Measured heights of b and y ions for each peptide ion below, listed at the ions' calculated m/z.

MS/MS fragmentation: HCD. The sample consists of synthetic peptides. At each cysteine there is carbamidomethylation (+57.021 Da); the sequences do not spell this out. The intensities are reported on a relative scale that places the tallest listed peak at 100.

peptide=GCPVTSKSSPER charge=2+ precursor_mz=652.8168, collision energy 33
175.119		6 y1
218.059		19 b2
315.112		3 b3
401.214		2 y3
414.181		4 b4
446.230		11 y8 2+
488.246		3 y4
495.764		3 y9 2+
515.228		2 b5
544.291		100 y10 2+
575.278		15 y5
624.306		4 y11 2+
703.373		6 y6
790.405		14 y7
891.453		30 y8
990.521		6 y9
1087.574		44 y10

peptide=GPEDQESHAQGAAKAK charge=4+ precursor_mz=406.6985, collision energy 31
147.113		100 y1
155.081		88 b2
218.150		70 y2
284.124		22 b3
294.503		14 y9 3+
323.514		19 y10 3+
346.245		18 y3
417.282		64 y4
441.251		59 y9 2+
484.767		63 y10 2+
488.319		15 y5
545.341		81 y6
549.289		62 y11 2+
613.318		17 y12 2+
670.831		14 y13 2+
744.436		44 y8

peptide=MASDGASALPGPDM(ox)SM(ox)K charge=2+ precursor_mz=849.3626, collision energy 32
203.085		8 b2
290.117		4 b3
381.180		3 y3
405.144		4 b4
447.688		2 y8 2+
462.165		3 b5
528.216		6 y4
533.202		4 b6
620.234		4 b7
691.272		7 b8
740.295		5 y6
797.317		7 y7
804.356		4 b9
894.370		100 y8
1007.454		13 y9
1078.491		5 y10
1165.523		9 y11
1293.581		2 y13

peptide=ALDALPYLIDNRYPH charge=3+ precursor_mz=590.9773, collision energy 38
156.077		100 y1
185.128		48 b2
253.130		44 y2
300.155		78 b3
343.672		3 y5 2+
371.193		25 b4
416.193		4 y3
457.728		5 y7 2+
484.277		4 b5
514.270		10 y8 2+
572.294		6 y4
595.801		7 y9 2+
644.328		21 y10 2+
686.337		45 y5
801.364		39 y6
914.448		46 y7
1027.532		43 y8
1190.595		18 y9
1287.648		19 y10

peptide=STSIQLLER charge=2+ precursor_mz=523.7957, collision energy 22
175.119		17 y1
189.087		100 b2
276.119		20 b3
304.162		37 y2
329.698		14 y5 2+
386.240		9 y6 2+
389.203		17 b4
417.246		42 y3
429.756		41 y7 2+
480.280		15 y8 2+
517.262		11 b5
530.330		55 y4
630.346		7 b6
658.388		95 y5
743.430		3 b7
771.472		24 y6
858.504		89 y7
872.472		2 b8

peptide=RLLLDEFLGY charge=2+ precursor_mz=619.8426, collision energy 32
182.081		53 y1
239.103		53 y2
270.192		1 b2
352.187		5 y3
370.719		2 b6 2+
383.277		3 b3
496.361		6 b4
611.388		22 b5
740.430		66 b6
887.499		100 b7
1000.583		55 b8
1057.604		30 b9